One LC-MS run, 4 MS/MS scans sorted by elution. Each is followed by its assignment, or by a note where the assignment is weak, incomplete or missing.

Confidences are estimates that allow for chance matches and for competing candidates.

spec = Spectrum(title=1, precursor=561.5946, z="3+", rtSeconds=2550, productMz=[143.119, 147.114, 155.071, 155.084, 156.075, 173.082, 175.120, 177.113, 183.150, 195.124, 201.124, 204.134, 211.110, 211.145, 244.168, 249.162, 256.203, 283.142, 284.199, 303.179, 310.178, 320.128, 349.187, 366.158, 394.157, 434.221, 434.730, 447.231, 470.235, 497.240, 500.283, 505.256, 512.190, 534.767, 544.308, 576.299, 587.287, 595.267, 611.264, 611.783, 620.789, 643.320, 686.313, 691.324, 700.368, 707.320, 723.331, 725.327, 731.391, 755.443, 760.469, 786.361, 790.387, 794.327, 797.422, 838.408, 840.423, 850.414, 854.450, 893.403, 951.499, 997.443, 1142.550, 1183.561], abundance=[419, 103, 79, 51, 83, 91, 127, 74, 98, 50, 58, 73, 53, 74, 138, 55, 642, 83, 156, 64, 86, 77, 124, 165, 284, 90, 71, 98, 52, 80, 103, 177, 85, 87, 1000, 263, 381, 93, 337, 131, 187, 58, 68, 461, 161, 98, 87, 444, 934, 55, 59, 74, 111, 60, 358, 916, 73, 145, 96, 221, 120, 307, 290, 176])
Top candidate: DWHGVP[+15.9949]GQVDAAMAGR [possible, 45%] / DW[+15.9949]HGVPGQVDAAMAGR [unlikely, 25%] / DWH[+15.9949]GVPGQVDAAMAGR [unlikely, 5%]
Identified fragments (best match): y1 at 175.120, y3 at 303.179, y4 at 434.221, y5 at 505.256, y6 at 576.299, b5 at 595.267, y7 at 691.324, y8 at 790.387, b8 at 893.403

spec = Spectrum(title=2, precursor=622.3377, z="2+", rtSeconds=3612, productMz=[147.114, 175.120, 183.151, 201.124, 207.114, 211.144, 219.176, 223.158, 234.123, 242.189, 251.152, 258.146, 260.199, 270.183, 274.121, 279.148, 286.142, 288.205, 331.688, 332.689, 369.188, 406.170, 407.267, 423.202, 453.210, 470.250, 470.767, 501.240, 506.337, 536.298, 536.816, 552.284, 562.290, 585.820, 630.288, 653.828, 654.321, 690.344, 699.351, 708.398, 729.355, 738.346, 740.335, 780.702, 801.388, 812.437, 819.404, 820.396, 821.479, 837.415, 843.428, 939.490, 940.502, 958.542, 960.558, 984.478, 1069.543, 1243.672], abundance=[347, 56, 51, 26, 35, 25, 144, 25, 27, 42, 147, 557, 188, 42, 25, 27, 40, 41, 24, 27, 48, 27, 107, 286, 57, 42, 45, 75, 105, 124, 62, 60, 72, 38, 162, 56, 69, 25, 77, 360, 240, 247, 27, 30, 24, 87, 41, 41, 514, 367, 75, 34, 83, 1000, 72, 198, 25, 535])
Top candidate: [+57.0215]-DLHLSDVFLK [likely, 70%]
Identified fragments: y1 at 147.114, int(LS) at 201.124, int(LH-CO) at 223.158, y2-H2O at 242.189, int(LH) at 251.152, a2 at 258.146, y2 at 260.199, b2 at 286.142, y3 at 407.267, b3 at 423.202, int(HLSD) at 453.210, y8-H2O++ at 470.767, y4 at 506.337, y6 at 708.398, b6 at 738.346, b7-H2O at 819.404, y7 at 821.479, b7 at 837.415, y8 at 958.542, b8 at 984.478, parent at 1243.672

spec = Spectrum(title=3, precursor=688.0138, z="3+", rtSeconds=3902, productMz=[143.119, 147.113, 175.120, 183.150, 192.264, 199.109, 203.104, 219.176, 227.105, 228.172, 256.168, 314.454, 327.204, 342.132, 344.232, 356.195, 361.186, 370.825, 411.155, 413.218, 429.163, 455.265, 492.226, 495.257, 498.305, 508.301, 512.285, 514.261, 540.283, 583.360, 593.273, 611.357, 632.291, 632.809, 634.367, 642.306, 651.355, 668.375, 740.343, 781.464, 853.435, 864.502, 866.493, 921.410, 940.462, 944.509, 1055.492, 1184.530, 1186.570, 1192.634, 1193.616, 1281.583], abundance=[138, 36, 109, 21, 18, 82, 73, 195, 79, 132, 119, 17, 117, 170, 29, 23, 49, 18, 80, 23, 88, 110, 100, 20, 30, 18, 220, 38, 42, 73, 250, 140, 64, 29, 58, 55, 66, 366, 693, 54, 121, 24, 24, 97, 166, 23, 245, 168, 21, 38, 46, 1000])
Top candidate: [+57.0215]-VVAQGVGIPEDSIFTMADR [likely, 75%]
Identified fragments: y1 at 175.120, int(PE-CO) at 199.109, int(PE) at 227.105, a2 at 228.172, b2 at 256.168, b3 at 327.204, int(PED) at 342.132, int(VAQG) at 356.195, y3 at 361.186, int(PEDS) at 429.163, b4 at 455.265, y4 at 492.226, b5-NH3 at 495.257, b5 at 512.285, a6 at 583.360, y5 at 593.273, b6 at 611.357, y11-H2O++ at 632.291, b7-NH3 at 651.355, b7 at 668.375, y6 at 740.343, b8 at 781.464, y7 at 853.435, y8 at 940.462, y9 at 1055.492, y10 at 1184.530, y11 at 1281.583

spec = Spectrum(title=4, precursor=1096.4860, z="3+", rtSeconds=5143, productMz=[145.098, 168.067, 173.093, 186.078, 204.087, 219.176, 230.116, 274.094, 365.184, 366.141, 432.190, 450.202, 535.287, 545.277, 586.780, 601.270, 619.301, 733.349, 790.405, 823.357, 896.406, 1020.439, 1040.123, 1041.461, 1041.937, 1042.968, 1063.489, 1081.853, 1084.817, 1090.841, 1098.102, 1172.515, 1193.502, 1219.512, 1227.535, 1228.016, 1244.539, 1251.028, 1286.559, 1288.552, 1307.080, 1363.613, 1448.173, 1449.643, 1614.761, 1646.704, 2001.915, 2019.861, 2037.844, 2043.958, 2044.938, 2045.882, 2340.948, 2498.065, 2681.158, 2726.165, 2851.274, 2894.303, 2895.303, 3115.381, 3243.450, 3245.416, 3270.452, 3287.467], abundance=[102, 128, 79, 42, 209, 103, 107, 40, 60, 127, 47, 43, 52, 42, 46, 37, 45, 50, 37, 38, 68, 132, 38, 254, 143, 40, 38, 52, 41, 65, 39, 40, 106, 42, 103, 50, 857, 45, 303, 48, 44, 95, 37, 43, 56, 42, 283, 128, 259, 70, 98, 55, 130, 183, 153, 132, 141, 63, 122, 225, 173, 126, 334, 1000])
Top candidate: TAGYGINILGMDPLSTPFDNEFYNGLC[+57.0215]NR with a calcium ion in place of two protons (+37.947 Da); the site is not settled [possible, 40%]
Identified fragments: a2 at 145.098, b2 at 173.093, b3 at 230.116, b5-H2O at 432.190, b5 at 450.202, b6-H2O at 545.277, y5 at 619.301, y6 at 733.349, b8 at 790.405, y13++ at 823.357, y7 at 896.406, y9 at 1172.515, b12-NH3 at 1227.535, b12 at 1244.539, y10 at 1286.559, y25++ at 1448.173, b19 at 2001.915, y17 at 2043.958, y21 at 2498.065, b25 at 2726.165, y25 at 2895.303, y27 at 3115.381, parent at 3287.467

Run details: Sample from Homo sapiens. Sample details: material: laser-microdissected glomeruli (FFPE kidney biopsy); clinical group: dense deposit disease. The digest was prepared with trypsin.